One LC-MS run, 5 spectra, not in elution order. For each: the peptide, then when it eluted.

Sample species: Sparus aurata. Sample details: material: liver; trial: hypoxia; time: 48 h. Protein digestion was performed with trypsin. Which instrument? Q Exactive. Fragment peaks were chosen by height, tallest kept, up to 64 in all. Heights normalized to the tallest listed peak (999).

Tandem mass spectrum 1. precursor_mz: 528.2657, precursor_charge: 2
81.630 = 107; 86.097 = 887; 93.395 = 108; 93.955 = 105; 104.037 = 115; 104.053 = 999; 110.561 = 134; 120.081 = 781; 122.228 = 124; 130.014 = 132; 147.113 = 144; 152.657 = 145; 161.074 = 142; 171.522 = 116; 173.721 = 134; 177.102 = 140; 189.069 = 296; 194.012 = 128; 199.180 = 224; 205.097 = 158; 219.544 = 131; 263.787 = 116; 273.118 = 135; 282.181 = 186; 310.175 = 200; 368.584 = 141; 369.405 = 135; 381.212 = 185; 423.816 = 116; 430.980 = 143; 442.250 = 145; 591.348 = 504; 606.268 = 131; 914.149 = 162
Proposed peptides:
1. MGFEPLAYK [99%]
Peak annotations:
ion	m/z
imm(L/I)	86.097
imm(M)	104.053
imm(F)	120.081
y1	147.113
a2	161.074
internal GF-CO	177.102
b2	189.069
internal GF	205.097
internal PLA	282.181
y2	310.175
y3	381.212
y5	591.348
tR = 82.3 min

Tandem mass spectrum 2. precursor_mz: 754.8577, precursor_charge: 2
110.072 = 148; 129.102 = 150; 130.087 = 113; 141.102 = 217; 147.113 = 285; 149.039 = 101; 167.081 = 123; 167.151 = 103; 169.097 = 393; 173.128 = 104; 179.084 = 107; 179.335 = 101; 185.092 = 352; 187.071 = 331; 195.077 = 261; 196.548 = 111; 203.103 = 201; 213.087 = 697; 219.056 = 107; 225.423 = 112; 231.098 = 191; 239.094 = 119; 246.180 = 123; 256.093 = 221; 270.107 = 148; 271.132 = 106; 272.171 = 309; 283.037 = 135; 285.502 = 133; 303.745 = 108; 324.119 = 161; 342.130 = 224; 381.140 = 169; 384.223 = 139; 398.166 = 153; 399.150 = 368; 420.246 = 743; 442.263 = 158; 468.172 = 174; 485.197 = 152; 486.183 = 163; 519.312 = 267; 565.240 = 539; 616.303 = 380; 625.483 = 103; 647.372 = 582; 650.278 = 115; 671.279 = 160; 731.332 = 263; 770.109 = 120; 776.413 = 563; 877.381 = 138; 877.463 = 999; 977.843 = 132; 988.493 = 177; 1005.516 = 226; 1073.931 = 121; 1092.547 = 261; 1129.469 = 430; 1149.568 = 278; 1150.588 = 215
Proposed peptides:
1. ETEGSQTEGAVSSVK [99%]
Peak annotations:
ion	m/z
y1-H2O	129.102
y1-NH3	130.087
y1	147.113
internal EG	187.071
a2	203.103
b2-H2O	213.087
b2	231.098
y2	246.180
b3-H2O	342.130
b4-H2O	399.150
y4	420.246
b5-H2O	486.183
y5	519.312
y7	647.372
y8	776.413
y9	877.463
y10-NH3	988.493
y10	1005.516
y11	1092.547
y12	1149.568
tR = 23.3 min

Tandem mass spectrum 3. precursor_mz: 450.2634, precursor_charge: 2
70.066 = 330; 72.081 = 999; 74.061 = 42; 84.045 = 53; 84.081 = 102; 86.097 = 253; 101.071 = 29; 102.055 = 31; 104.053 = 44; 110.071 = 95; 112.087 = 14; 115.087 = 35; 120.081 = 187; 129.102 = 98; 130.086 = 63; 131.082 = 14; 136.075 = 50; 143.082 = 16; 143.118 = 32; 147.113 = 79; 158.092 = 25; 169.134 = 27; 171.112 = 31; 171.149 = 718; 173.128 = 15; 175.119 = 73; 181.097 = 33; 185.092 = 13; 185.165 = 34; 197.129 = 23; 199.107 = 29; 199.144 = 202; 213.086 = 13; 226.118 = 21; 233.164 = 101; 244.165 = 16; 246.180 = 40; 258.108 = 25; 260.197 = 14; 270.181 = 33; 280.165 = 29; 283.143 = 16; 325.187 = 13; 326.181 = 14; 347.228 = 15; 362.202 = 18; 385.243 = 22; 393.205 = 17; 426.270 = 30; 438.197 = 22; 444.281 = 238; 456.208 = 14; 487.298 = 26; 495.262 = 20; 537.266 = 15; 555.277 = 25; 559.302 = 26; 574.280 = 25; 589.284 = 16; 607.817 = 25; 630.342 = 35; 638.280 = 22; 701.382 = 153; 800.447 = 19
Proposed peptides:
1. VVAADPTVK [99%]
Peak annotations:
ion	m/z
imm(P)	70.066
imm(V)	72.081
imm(T)	74.061
imm(K-NH3)	84.081
internal AA-CO	115.087
y1-H2O	129.102
y1-NH3	130.086
internal AA	143.082
internal VA-CO	143.118
y1	147.113
internal VA	171.112
a2	171.149
internal PT-H2O	181.097
internal DP-CO	185.092
internal PT	199.107
b2	199.144
internal DP	213.086
y2	246.180
internal AAD	258.108
b3	270.181
y3	347.228
y4-H2O	426.270
y4	444.281
y5	559.302
y6	630.342
y7	701.382
y8	800.447
tR = 22.1 min

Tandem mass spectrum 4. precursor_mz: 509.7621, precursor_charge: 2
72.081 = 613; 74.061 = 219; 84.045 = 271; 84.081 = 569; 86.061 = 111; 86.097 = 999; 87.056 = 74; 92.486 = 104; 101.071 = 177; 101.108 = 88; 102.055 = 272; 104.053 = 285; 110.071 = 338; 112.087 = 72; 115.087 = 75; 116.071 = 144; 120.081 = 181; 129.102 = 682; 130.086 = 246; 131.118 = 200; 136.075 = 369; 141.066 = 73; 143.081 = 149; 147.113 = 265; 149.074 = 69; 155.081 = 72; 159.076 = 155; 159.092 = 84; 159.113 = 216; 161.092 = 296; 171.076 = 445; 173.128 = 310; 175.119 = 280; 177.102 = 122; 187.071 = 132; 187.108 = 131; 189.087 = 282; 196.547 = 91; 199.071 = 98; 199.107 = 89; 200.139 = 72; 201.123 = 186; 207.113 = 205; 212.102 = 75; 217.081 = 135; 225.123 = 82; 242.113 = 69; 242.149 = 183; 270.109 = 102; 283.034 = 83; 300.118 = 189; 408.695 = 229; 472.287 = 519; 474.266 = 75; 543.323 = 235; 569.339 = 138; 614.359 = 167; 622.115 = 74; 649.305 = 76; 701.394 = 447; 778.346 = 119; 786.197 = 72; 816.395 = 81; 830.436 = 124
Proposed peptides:
1. TSESAAPSLR [99%]
Peak annotations:
ion	m/z
a1	74.061
imm(E-H2O)	84.045
imm(L/I)	86.097
imm(E)	102.055
imm(R-NH3)	112.087
a2	161.092
b2-H2O	171.076
y1	175.119
b2	189.087
b3-H2O	300.118
y4	472.287
y5	543.323
y6	614.359
y7	701.394
y8	830.436
tR = 23.6 min

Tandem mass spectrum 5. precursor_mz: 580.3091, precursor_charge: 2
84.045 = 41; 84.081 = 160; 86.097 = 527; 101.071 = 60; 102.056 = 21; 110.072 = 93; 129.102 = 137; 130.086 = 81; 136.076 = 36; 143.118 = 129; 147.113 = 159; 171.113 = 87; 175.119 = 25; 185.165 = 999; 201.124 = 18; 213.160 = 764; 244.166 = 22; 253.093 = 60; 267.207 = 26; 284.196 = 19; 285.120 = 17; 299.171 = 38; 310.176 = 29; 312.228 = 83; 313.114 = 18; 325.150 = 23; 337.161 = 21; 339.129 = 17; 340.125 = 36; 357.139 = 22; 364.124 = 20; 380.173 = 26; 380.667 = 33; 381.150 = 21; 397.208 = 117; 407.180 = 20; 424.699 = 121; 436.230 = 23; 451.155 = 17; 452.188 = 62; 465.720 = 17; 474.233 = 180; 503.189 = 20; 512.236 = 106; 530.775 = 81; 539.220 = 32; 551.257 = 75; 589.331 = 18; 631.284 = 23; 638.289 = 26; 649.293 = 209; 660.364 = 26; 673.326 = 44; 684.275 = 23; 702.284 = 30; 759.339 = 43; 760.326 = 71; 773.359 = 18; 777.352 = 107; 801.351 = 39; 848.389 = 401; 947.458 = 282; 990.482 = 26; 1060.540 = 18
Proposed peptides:
1. VLVAQHDSYK [99%]
Peak annotations:
ion	m/z
imm(Q-NH3)	84.045
imm(K-NH3)	84.081
imm(L/I)	86.097
imm(Q)	101.071
imm(H)	110.072
y1-H2O	129.102
y1-NH3	130.086
imm(Y)	136.076
internal VA-CO	143.118
y1	147.113
internal VA	171.113
a2	185.165
b2	213.160
internal HD	253.093
internal LVA	284.196
internal VAQ	299.171
y2	310.176
b3	312.228
y5^2+	325.150
internal AQH	337.161
internal HDS	340.125
y6-H2O^2+	380.173
y6-NH3^2+	380.667
internal QHD	381.150
y3	397.208
y7^2+	424.699
internal VAQH	436.230
internal AQHD	452.188
y8-NH3^2+	465.720
y8^2+	474.233
internal HDSY	503.189
y4	512.236
y9^2+	530.775
y5-H2O	631.284
y5	649.293
y6-H2O	759.339
y6-NH3	760.326
y6	777.352
y7	848.389
y8	947.458
y9	1060.540
tR = 20.9 min